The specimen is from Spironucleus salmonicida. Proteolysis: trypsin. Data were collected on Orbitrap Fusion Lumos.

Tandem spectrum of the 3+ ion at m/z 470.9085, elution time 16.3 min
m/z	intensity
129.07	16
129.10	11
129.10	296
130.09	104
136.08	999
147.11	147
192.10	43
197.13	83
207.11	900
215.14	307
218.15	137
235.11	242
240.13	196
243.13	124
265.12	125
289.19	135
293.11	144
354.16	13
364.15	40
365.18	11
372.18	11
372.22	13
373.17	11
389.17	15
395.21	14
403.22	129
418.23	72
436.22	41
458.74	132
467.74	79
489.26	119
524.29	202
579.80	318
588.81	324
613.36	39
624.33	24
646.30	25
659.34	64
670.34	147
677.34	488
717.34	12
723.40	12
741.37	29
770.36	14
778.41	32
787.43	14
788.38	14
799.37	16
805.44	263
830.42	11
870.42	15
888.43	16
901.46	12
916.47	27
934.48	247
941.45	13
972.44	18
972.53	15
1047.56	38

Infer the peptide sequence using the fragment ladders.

The precursor appears at m/z 470.9085 with charge 3+; its neutral mass is 1409.704 Da.

In the y series, reading runs from the C-terminus and begins at water plus a proton (19.018):
y1 147.11: +128.09 = K
y2 218.15: +71.04 = A
y3 289.19: +71.04 = A
y4 418.23: +129.04 = E
y5 489.26: +71.03 = A
y7 677.34: +188.08 = a gap, perhaps G + M, or S + T
y8 805.44: +128.10 = K
y9 934.48: +129.04 = E
y10 1047.56: +113.08 = L/I
MH+ - last y ion: 363.15 = a gap of unknown composition

With a proton (1.007) as the starting point, the b ladder from the N-terminus reads:
b2 235.11: +234.10 = a gap, perhaps A + Y, or F + S, or H + P
b3 364.15: +129.04 = E

Partial sequence: [gap 234.10]ELEK[gap 188.08]AEAAK. L is written for L/I.

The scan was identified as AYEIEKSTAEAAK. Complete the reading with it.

234.10 Da is AY, whose residues add up to 234.100.
188.08 Da is ST, whose residues add up to 188.080.
Whole peptide: calculated 1409.704 Da, measured 1409.704.

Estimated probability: 0.99
Annotated peaks:
147.11 → y1
218.15 → y2
289.19 → y3
418.23 → y4
489.26 → y5
677.34 → y7
805.44 → y8
403.22 → y8++
934.48 → y9
467.74 → y9++
1047.56 → y10
524.29 → y10++
588.81 → y11++
670.34 → y12++
235.11 → b2
364.15 → b3
129.10 → y1-H2O
130.09 → y1-NH3
659.34 → y7-H2O
787.43 → y8-H2O
916.47 → y9-H2O
458.74 → y9-H2O++
579.80 → y11-H2O++
717.34 → b6-NH3
207.11 → a2
215.14 → EI-CO internal
243.13 → EI internal
265.12 → YE-CO internal
293.11 → YE internal
354.16 → EIE-H2O internal
372.18 → EIE internal
373.17 → TAEA internal
389.17 → STAE internal
136.08 → imm(Y)